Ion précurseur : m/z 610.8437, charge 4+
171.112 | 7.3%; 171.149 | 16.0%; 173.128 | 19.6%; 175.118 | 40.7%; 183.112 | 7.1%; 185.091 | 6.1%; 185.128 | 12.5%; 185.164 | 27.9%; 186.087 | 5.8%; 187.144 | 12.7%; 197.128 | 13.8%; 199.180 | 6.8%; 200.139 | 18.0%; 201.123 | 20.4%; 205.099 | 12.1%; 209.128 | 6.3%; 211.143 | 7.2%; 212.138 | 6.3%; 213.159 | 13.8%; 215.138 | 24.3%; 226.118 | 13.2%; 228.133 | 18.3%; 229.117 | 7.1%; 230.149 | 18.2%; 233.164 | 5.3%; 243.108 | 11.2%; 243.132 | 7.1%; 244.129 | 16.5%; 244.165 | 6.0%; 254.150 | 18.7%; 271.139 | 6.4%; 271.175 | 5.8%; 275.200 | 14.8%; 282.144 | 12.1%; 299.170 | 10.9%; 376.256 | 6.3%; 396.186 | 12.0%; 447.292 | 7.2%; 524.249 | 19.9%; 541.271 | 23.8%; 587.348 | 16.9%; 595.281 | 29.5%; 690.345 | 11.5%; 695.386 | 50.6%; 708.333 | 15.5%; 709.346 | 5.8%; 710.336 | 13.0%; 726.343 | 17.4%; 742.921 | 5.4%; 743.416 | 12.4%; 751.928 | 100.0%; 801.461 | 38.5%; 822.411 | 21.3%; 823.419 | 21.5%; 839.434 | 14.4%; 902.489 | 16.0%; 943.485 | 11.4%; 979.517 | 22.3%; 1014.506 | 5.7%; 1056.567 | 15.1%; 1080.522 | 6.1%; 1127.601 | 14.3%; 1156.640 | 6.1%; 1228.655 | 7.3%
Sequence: [+57.0215]-QLNQANLVISEIRNETIATKK
How sure: fair
Neutral mass: 2439.346 Da
Ion assignments:
ion	m/z
y3	376.256
y4	447.292
y10++	587.348
y12++	695.386
y13++	751.928
y14++	801.461
b1	186.087
b2	299.170
b4	541.271
b7	839.434
y13-H2O++	742.921
y13-NH3++	743.416
b2-NH3	282.144
b3-NH3	396.186
b4-NH3	524.249
b5-NH3	595.281
b6-H2O	708.333
b7-NH3	822.411
a2	271.175
internal IS-CO	173.128
internal IS-H2O	183.112
internal IA	185.128
internal LV-CO	185.164
internal TI-CO	187.144
internal TI-H2O	197.128
internal LN-CO	200.139
internal IS	201.123
internal TK-H2O	212.138
internal LV	213.159
internal TI	215.138
internal LN	228.133
internal TK	230.149
internal NQ	243.108
internal EI	243.132
b7-NH3 iso1	823.419

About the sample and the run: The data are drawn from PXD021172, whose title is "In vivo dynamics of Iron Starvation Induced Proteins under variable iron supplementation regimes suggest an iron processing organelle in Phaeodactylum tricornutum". Organism: Phaeodactylum tricornutum. Experimental condition: material: cells. Digestion protease: trypsin. What were the spectra measured on? Q Exactive Plus.